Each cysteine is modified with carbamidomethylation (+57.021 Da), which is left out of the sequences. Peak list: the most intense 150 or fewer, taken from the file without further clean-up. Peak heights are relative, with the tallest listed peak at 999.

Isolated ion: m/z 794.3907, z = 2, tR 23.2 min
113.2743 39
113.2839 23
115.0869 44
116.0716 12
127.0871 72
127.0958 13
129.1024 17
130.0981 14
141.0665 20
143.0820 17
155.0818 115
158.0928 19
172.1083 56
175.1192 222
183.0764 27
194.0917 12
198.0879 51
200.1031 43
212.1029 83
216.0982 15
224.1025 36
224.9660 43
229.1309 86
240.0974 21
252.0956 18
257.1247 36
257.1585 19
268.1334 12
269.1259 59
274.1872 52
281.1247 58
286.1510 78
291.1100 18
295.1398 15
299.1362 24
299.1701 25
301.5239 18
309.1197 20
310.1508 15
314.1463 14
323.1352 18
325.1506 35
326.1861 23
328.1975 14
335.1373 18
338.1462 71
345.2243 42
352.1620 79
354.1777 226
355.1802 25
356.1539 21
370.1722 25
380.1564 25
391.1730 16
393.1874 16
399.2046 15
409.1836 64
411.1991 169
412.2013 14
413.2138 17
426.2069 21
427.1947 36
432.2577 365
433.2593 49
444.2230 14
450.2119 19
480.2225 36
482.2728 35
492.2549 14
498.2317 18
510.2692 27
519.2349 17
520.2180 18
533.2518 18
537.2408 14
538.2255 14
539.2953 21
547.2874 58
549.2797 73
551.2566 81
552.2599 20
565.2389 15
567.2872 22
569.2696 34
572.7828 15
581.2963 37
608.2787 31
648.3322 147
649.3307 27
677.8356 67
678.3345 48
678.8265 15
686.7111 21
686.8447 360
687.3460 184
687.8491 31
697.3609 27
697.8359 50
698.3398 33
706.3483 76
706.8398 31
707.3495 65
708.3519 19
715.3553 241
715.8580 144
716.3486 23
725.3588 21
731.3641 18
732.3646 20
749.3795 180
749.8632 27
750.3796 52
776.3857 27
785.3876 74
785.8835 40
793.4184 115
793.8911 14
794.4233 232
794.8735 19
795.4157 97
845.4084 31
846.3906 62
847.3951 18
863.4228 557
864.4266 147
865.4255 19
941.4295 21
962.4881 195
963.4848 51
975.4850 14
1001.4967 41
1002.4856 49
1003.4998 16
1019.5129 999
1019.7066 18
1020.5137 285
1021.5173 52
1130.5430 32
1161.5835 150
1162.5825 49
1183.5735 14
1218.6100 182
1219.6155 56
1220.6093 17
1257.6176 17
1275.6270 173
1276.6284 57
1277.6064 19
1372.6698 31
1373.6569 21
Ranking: unidentified

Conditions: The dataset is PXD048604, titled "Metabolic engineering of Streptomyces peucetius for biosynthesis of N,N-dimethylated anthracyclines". Sample species: Streptomyces peucetius subsp. caesius. Digestion: trypsin. Acquisition: HCD on Q Exactive HF.